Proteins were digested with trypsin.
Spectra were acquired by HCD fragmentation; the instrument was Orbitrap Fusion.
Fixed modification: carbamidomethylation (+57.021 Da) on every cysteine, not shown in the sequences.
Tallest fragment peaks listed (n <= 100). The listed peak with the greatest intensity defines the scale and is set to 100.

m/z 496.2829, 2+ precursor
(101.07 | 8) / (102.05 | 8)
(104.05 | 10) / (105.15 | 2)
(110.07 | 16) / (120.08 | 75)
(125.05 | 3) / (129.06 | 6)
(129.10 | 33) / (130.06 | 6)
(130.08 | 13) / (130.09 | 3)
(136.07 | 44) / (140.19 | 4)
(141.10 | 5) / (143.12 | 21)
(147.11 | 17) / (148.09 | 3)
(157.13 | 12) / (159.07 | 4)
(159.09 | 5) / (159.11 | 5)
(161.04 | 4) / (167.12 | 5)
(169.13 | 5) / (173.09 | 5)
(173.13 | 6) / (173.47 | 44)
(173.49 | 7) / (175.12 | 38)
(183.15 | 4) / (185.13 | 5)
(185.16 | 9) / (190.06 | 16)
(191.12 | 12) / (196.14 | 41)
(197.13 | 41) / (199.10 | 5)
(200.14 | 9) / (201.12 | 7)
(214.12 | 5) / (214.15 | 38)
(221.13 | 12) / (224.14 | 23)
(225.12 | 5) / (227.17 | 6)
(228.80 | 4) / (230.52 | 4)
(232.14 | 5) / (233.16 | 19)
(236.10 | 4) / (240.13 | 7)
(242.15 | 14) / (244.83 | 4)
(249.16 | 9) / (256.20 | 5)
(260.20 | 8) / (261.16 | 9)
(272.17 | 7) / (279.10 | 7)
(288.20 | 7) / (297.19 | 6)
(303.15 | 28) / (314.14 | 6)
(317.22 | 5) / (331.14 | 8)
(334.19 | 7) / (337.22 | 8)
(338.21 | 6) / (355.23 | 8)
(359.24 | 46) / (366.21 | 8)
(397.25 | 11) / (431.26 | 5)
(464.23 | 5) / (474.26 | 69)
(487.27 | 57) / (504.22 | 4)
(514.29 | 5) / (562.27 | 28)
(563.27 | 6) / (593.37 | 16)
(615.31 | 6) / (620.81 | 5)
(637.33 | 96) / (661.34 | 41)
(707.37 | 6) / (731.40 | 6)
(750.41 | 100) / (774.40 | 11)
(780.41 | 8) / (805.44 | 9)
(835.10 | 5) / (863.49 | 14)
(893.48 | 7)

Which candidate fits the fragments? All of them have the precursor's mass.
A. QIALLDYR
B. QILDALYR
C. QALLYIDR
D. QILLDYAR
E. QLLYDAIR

Which one? E, QLLYDAIR. Matching the b and y ions to the spectrum gives 4 for A, 6 for B, 2 for C, 6 for D and 9 for E.

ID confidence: 0.99
Interpreted peaks: a1+ at 101.07; imm Y at 136.07; internal-AI-CO at 157.13; y1+ at 175.12; internal-AI at 185.13; a2+ at 214.15; b2-H2O+ at 224.14; b2-NH3+ at 225.12; internal-LL at 227.17; b2+ at 242.15; internal-YD at 279.10; y2+ at 288.20; b3-H2O+ at 337.22; b3-NH3+ at 338.21; b3+ at 355.23; y3+ at 359.24; y4+ at 474.26; precursor-H2O++ at 487.27; b5-H2O+ at 615.31; y5+ at 637.33; y6+ at 750.41; y7+ at 863.49